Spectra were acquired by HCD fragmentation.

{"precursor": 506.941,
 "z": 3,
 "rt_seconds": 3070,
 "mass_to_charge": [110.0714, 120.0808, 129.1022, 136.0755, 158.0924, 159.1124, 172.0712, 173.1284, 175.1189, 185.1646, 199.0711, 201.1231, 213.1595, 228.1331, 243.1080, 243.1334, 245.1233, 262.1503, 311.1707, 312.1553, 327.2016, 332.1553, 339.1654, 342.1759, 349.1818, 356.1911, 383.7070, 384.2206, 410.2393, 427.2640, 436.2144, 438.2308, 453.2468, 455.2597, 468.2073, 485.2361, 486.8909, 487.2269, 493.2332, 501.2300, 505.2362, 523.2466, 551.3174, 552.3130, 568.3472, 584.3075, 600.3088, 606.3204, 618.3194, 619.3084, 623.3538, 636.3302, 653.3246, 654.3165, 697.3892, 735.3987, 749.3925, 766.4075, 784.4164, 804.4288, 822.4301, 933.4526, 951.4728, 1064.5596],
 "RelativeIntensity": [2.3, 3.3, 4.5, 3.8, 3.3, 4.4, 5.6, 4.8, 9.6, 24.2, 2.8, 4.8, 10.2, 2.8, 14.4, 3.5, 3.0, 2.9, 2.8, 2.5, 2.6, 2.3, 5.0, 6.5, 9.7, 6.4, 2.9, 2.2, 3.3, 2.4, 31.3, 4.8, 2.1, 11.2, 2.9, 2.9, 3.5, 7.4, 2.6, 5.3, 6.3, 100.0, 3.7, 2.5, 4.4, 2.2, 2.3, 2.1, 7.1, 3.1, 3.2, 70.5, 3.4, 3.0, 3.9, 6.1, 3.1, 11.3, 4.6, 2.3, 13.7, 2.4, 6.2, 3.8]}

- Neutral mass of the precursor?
  1517.801 Da, obtained as 3 × (m/z − 1.00728).

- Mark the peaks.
  y(1) = 175.1189, y(2) = 262.1503, y(3) = 349.1818, y(4) = 436.2144, y(5) = 523.2466, y(6) = 636.3302, y(7) = 735.3987, y(8) = 822.4301, y(9) = 951.4728, y(10) = 1064.5596, b(2) = 213.1595, b(3) = 327.2016, b(4) = 384.2206, b(5) = 455.2597, b(6) = 568.3472, b(7) = 697.3892, b(8) = 784.4164, y(1)-NH3 = 158.0924, y(2)-NH3 = 245.1233, y(3)-NH3 = 332.1553, y(5)-H2O = 505.2362, y(6)-H2O = 618.3194, y(6)-NH3 = 619.3084, b(5)-NH3 = 438.2308, b(6)-NH3 = 551.3174, b(8)-H2O = 766.4075, a(2) = 185.1646, a(5) = 427.2640, internal NG = 172.0712, internal LS-CO = 173.1284, internal LS = 201.1231, internal IN = 228.1331, internal NGA = 243.1080, internal LE = 243.1334, internal INGA = 356.1911

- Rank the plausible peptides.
    VINGALESVLSSSSR (very strong, 99%)

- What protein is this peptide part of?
  Amyloid beta precursor protein binding family B member 1 (APBB1, O00213), residues 561 to 575.

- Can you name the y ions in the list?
  y1, y2, y3, y4, y5, y6, y7, y8, y9 and y10.

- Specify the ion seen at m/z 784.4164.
  Identity of m/z 784.4164: b(8) - the first 8 residues (VINGALES), charge 1+.

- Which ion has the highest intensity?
  m/z 523.2466 is y(5): the last 5 residues (SSSSR), charge 1+.